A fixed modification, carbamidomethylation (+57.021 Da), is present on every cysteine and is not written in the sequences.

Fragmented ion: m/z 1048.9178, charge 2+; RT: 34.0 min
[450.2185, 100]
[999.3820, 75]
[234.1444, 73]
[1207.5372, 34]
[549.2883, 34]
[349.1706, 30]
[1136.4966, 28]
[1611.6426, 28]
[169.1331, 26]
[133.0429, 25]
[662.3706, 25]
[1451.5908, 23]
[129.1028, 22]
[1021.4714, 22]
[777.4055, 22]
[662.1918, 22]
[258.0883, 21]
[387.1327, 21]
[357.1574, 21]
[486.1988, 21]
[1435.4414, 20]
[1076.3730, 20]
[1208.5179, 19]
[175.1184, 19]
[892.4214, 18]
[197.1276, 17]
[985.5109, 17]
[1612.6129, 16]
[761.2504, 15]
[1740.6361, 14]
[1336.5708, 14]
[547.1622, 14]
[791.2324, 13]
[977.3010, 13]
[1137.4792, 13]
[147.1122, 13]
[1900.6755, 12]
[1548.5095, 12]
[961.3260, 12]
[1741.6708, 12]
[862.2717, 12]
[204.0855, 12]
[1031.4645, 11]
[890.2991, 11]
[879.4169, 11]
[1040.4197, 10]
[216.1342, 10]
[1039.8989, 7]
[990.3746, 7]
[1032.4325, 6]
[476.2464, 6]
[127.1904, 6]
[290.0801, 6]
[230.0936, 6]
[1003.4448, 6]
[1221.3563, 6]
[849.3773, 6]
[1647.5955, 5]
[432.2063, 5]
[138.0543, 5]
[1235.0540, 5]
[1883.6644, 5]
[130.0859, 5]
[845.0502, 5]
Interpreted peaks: y1-H2O = 129.1028; y1-NH3 = 130.0859; C(cam) immonium = 133.0429; y1 = 147.1122; a2 = 169.1331; b2 = 197.1276; y2-H2O = 216.1342; internal PC-CO = 230.0936; y2 = 234.1444; internal PC = 258.0883; internal CE = 290.0801; y3 = 349.1706; b3 = 357.1574; internal PCE = 387.1327; y4-H2O = 432.2063; y4 = 450.2185; b4 = 486.1988; internal PCEC = 547.1622; y5 = 549.2883; internal PCECD = 662.1918; y6 = 662.3706; b6 = 761.2504; y7 = 777.4055; internal PCECDE = 791.2324; b7 = 890.2991; y8 = 892.4214; b8 = 961.3260; y17-H2O++ = 990.3746; y17++ = 999.3820; y9-H2O = 1003.4448; y9 = 1021.4714; parent-H2O++ = 1039.8989; parent-NH3++ = 1040.4197; b9 = 1076.3730; y10 = 1136.4966; y11 = 1207.5372; y12 = 1336.5708; b12 = 1435.4414; y13 = 1451.5908; y14 = 1611.6426; b14 = 1647.5955; y16-NH3 = 1883.6644; y16 = 1900.6755
Match: VPCECDEADEDDLVTDSK
Chance of being right: 99%
Formula: C82H129N21O39S2; Monoisotopic mass: 2095.8198 Da; Precursor mass error: +0.6 ppm; Share of listed intensity explained: 80%; Cleavages seen: 17 of 17; Order taken from the database: none

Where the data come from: Protein cleavage by trypsin. Fragmentation: HCD.